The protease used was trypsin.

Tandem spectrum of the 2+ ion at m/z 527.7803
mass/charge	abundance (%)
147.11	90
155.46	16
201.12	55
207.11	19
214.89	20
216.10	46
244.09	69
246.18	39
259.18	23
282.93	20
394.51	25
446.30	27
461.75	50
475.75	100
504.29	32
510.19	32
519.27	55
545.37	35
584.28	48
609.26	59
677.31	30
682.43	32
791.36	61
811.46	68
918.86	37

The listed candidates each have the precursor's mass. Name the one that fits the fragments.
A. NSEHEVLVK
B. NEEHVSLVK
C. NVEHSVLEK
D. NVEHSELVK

B (NEEHVSLVK). Compare the matched b and y ions: 2 for A, 9 for B, 1 for C and 2 for D.

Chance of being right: 0.99
Ion assignments: 147.11 is y(1); 244.09 is b(2); 811.46 is y(7); 791.36 is b(7)-18; 609.26 is b(5); 201.12 is internal SL; 519.27 is precursor-17(2+); 461.75 is y(8)-18(2+); 216.10 is a(2); 246.18 is y(2); 545.37 is y(5); 510.19 is b(4); 682.43 is y(6); 446.30 is y(4)